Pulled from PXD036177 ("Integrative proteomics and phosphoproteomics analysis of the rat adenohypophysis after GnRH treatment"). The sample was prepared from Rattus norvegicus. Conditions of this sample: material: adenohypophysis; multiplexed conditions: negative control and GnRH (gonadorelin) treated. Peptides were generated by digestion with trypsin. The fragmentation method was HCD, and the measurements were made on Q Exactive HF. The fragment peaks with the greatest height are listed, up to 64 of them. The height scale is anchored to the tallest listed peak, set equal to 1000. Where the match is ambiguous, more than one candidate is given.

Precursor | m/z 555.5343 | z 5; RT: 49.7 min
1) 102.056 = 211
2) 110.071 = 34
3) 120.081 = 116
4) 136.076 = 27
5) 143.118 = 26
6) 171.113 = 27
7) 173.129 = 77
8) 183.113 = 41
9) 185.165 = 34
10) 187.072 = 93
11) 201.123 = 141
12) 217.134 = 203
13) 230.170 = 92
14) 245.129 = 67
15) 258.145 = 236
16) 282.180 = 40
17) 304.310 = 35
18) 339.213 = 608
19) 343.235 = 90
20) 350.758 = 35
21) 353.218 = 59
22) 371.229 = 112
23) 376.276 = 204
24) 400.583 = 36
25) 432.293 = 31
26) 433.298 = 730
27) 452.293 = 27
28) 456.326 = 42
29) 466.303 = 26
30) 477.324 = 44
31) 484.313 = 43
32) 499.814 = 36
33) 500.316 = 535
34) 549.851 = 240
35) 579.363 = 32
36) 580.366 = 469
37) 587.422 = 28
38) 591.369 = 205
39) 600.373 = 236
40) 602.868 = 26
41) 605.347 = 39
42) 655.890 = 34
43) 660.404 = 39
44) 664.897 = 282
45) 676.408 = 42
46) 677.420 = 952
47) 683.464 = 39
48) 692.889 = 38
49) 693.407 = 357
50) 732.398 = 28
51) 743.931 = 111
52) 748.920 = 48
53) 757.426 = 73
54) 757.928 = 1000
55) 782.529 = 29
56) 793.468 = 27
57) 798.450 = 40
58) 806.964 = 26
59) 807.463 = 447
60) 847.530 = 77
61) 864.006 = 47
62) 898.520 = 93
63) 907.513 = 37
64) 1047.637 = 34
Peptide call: (+229.16)-K(+229.16)LPSDVTEGEVISLGLPFGK(+229.16)
P(correct): 99%
Competing matches: none close
Modified residues: a TMT 6/10/11-plex tag on the N-terminus, a TMT 6/10/11-plex tag on K1 and a TMT 6/10/11-plex tag on K20
Share of listed intensity explained: 87%
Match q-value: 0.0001
Organism: Rattus norvegicus
Neutral mass: 2772.635 Da
Order not shown by the fragments: K1-L2, P3-D5, G15-L16
Explained peaks:
ion	m/z
imm(E)	102.06
imm(F)	120.08
int. LG-CO	143.12
int. LG	171.11
int. VT-CO	173.13
int. VT-H2O	183.11
int. EG	187.07
int. VT	201.12
int. PF-CO	217.13
cleaved tag	230.17
int. PF	245.13
int. SLG	258.15
y4 2+	339.21
b2 2+	350.76
int. ISLG	371.23
y1	376.28
y2	433.30
b5 2+	500.32
b6 2+	549.85
y3	580.37
b7-H2O 2+	591.37
b7 2+	600.37
b8-H2O 2+	655.89
b8 2+	664.90
y4	677.42
b9 2+	693.41
b10-H2O 2+	748.92
b10 2+	757.93
b11-H2O 2+	798.45
b11 2+	807.46
y6	847.53
b12 2+	864.01
b13-H2O 2+	898.52
b13 2+	907.51
y8	1047.64